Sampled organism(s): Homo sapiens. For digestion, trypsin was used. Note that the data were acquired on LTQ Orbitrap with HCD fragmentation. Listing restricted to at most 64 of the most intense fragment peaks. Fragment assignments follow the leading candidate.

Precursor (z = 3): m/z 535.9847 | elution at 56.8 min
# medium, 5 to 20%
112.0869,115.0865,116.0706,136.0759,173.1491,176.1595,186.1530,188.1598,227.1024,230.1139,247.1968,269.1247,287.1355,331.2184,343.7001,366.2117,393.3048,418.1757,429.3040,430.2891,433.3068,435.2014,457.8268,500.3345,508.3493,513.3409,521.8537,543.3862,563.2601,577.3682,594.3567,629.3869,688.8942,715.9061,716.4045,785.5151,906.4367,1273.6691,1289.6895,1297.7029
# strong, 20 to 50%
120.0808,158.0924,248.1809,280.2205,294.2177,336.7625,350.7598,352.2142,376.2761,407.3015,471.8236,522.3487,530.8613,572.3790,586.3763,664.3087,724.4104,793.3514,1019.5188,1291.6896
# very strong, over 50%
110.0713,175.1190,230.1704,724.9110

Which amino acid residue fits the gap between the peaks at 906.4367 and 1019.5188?
The residue matching the gap of 113.0821 is leucine or isoleucine (L/I), residue mass 113.0841.

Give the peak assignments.
175.1190	y1 +R
435.2014	y3 +ME
563.2601	y4 +Q
664.3087	y5 +T
793.3514	y6 +E
906.4367	y7 +I
1019.5188	y8 +L
294.2177	b1^2 +(tmt)-K(tmt)
350.7598	b2^2 +L
407.3015	b3^2 +I
471.8236	b4^2 +E
522.3487	b5^2 +T
586.3763	b6^2 +Q
158.0924	y1-17
287.1355	y2-17
418.1757	y3-17
513.3409	b5-18^2
577.3682	b6-18^2
112.0869	imm R-17
230.1704	tag ion

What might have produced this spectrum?
* (tmt)-K(tmt)LIETQMER (prob. 0.99)